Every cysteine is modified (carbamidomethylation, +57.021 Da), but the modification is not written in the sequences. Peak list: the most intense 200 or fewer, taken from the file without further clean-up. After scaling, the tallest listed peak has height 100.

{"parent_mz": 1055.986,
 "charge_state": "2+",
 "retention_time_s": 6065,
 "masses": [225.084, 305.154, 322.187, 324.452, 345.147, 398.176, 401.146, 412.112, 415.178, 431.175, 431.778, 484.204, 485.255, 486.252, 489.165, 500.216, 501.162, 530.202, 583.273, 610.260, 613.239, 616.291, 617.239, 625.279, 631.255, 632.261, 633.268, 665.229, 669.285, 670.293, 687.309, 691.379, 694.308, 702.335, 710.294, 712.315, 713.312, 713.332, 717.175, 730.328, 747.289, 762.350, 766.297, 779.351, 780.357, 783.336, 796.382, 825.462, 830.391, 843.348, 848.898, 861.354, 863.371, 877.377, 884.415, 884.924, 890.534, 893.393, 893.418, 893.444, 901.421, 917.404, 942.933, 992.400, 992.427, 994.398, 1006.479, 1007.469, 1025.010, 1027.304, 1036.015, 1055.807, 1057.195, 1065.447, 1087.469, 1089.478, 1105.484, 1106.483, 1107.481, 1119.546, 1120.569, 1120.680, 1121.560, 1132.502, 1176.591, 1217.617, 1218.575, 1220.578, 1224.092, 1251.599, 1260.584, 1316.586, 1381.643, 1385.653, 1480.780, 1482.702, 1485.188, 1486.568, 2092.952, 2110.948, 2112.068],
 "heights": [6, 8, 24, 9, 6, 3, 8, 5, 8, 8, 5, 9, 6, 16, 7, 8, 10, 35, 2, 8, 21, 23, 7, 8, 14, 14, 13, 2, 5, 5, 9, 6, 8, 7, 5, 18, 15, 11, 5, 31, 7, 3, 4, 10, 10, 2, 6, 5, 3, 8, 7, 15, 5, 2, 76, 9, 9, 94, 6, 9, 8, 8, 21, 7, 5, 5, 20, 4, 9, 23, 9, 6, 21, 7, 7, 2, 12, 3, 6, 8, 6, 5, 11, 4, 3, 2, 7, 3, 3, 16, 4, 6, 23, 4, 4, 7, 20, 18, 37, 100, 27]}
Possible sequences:
1. DLDADTVMMLINYMYFR, probability 0.99
Modifications: none
Share of listed intensity explained: 51%
Backbone bonds with an ion: 13 of 16
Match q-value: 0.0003
Measured neutral mass: 2109.957 Da
Fragment ions:
- y2, 322.187
- y3, 485.255
- y4, 616.291
- y5, 779.351
- y6, 893.393
- y7, 1006.479
- y8, 1119.546
- y10, 1381.643
- y13++, 848.898
- y14++, 884.415
- b4, 415.178
- b5, 530.202
- b6, 631.255
- b7, 730.328
- b8, 861.354
- b9, 992.400
- b10, 1105.484
- b11, 1218.575
- b6-H2O, 613.239
- b7-H2O, 712.315
- b8-H2O, 843.348
- b10-H2O, 1087.469
- parent, 2110.948
- b7-H2O isotope, 713.312
- y5 isotope, 780.357
- y14++ isotope, 884.924
- b10 isotope, 1106.483

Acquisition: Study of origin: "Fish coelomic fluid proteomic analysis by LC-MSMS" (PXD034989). The sample was digested using trypsin. The experiment used timsTOF Pro as its mass spectrometer.